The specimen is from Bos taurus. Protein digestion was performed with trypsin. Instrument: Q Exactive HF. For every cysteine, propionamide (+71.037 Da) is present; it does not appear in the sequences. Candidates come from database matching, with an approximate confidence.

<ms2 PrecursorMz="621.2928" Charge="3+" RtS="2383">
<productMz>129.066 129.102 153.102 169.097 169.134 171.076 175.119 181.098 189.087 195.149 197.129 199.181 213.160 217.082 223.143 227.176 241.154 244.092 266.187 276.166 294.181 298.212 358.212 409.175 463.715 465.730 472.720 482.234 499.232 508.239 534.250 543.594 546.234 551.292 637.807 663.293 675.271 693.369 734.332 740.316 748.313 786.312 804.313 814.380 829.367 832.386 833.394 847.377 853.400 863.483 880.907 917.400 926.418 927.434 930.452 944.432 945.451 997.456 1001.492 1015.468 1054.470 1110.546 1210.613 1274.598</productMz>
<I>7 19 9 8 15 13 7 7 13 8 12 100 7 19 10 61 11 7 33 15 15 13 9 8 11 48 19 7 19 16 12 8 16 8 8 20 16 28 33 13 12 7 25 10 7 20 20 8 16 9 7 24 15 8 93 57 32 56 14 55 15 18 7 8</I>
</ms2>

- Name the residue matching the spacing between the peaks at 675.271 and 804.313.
  The spacing of 129.042 matches glutamate (E), whose residue mass is 129.043.

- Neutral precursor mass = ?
  Multiplying (m/z − 1.00728) by 3 gives a neutral mass of 1860.857 Da.

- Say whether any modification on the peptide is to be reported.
  Yes. Modification list: oxidation on M13.

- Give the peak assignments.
  y3 +M(ox)DK	409.175
y4 +H	546.234
y5 +E	675.271
y6 +E	804.313
y7 +L	917.400
y10 +PFI	1274.598
y10++	637.807
y14++	880.907
b2 +TD	217.082
b7	832.386
b8 +I	945.451
y1-H2O	129.102
y4-CH4SO	482.234
y6-CH4SO	740.316
y6-H2O	786.312
y7-CH4SO	853.400
y10-CH4SO	1210.613
b7-H2O	814.380
a2	189.087
b7 isotope	833.394

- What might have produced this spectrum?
  TDQDKPFILEEHM(ox)DK
Estimated confidence: almost certain
Probably co-isolated: HLVCSSGGNAGIAAAYAAR/3 at m/z 620.65, with y1 175.119, y5 551.292, y7 693.369, b9 926.418, b11 1054.470